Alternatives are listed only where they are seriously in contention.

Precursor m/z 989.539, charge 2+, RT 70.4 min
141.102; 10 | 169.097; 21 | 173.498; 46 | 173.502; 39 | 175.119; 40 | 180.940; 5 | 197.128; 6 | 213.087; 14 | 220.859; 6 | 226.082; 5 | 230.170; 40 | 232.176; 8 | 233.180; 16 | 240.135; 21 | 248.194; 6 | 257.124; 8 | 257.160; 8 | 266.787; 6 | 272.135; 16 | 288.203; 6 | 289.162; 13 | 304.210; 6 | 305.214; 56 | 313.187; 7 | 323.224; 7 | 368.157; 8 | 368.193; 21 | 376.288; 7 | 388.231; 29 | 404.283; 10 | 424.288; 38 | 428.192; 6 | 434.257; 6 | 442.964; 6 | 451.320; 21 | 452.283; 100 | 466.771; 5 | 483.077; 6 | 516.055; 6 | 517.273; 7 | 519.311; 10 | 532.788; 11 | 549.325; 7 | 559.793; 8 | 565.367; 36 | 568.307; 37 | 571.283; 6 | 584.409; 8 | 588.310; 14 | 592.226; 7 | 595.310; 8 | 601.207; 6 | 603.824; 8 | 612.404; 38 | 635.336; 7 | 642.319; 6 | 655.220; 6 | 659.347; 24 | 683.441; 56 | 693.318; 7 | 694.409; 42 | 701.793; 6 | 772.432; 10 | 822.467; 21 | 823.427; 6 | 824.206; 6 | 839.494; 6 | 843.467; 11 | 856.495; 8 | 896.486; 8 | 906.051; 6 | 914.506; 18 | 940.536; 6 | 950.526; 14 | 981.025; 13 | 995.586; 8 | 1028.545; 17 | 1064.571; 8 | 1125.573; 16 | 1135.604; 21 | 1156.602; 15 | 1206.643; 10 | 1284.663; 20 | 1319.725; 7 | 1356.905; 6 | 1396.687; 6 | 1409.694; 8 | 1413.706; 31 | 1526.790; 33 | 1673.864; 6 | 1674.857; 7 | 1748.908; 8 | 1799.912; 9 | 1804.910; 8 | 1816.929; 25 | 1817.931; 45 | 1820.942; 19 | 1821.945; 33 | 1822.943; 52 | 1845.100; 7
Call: (tmtpro)-FLEQQNAALAAEVNR, high
Formula: C80[13C]7H141N23[15N]2O27 | Theoretical neutral mass: 1977.0604 Da | Share of listed intensity explained: 43% | Cleavages seen: 14 of 14 | Protein: Desmin (Des, P48675) | Residues: 127-141 | Species: Rattus norvegicus | Neutral mass: 1977.063 Da | Stretches of unproven order: none
Peak identities:
  452.283 b1
  305.214 cleaved tag
  694.409 b3
  175.119 y1
  424.288 a1
  565.367 b2
  1526.790 y14
  1413.706 y13
  388.231 y3
  659.347 y6
  1135.604 b7
  822.467 b4
  1284.663 y12
  914.506 y9
  1028.545 y10
  272.135 y2-NH3
  1156.602 y11
  588.310 y5
  950.526 b5
  289.162 y2
  981.025 prec-NH3++
  843.467 y8
  772.432 y7
  1206.643 b8
  257.124 int NAA
  896.486 y9-H2O
  1064.571 b6
  517.273 y4
  1319.725 b9
  642.319 y6-NH3
  571.283 y5-NH3
  1396.687 y13-NH3

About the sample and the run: Organism(s): Rattus norvegicus. The sample: material: whole brain. Protease for the digest: trypsin. Which instrument and fragmentation? Orbitrap Fusion and HCD.